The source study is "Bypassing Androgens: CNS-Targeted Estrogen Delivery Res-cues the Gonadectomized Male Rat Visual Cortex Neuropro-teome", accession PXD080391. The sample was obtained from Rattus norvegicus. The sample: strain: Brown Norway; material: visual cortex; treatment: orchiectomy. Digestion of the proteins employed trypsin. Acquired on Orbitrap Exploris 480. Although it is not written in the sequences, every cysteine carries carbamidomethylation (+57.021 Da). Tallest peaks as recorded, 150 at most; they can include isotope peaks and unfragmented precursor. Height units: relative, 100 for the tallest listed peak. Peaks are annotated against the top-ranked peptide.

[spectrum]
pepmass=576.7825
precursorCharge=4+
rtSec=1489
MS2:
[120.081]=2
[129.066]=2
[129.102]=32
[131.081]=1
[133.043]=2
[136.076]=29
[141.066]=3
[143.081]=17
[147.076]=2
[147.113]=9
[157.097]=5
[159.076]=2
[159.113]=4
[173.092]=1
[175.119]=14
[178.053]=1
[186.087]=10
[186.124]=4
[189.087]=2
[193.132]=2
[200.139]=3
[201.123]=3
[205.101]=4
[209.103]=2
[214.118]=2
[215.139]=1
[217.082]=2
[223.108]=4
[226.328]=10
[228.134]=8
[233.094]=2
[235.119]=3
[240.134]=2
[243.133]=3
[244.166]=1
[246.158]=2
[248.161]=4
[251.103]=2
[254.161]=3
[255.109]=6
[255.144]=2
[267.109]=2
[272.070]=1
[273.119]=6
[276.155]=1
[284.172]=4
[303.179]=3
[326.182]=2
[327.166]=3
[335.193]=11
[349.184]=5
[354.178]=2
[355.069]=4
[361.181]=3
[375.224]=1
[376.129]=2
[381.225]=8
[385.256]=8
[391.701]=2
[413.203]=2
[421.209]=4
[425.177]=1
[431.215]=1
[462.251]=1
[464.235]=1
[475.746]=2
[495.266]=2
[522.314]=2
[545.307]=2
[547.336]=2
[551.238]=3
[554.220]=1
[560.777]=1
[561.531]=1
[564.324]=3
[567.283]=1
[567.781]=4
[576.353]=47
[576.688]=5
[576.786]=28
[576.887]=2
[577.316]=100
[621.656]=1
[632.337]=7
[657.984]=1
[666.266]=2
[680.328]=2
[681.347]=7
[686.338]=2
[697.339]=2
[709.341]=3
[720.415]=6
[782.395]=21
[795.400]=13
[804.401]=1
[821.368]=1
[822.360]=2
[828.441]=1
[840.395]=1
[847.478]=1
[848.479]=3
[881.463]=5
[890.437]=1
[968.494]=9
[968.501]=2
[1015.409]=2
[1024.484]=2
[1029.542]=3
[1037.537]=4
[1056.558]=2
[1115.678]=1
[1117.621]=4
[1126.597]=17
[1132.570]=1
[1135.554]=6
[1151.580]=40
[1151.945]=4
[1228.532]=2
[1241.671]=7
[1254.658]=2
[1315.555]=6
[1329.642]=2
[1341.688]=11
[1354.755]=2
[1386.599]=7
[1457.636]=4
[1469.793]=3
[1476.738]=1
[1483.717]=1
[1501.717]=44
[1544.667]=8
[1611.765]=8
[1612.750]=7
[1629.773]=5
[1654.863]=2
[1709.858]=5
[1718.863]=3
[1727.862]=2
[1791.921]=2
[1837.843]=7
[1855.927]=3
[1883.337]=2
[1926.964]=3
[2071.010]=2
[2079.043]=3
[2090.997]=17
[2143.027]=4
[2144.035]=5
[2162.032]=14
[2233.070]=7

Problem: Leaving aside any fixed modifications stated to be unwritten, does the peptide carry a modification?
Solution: None to report.

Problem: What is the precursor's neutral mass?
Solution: It is 2303.101 Da, since (m/z − 1.00728) × 4 gives that value.

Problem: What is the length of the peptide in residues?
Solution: The peptide is 23 residues long.

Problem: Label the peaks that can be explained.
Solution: [(175.119, "y(1)"), (349.184, "y(3)"), (551.238, "y(5)"), (666.266, "y(6)"), (1015.409, "y(9)"), (1228.532, "y(11)"), (1315.555, "y(12)"), (1386.599, "y(13)"), (1457.636, "y(14)"), (1544.667, "y(15)"), (1837.843, "y(18)"), (2090.997, "y(20)"), (2162.032, "y(21)"), (2233.070, "y(22)"), (143.081, "b(2)"), (214.118, "b(3)"), (564.324, "b(6)"), (847.478, "b(9)"), (186.124, "a(3)"), (576.786, "prec++++"), (240.134, "internal AAP"), (547.336, "internal PRPPV")]

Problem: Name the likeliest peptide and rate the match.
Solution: AAAPRPPVSAASGRPHDDSDSSR
Confidence: confident

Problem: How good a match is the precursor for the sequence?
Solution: m/z calculated: 576.7823. Resulting error: +0.3 ppm.

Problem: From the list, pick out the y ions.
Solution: y1, y3, y5, y6, y9, y11, y12, y13, y14, y15, y18, y20, y21 and y22.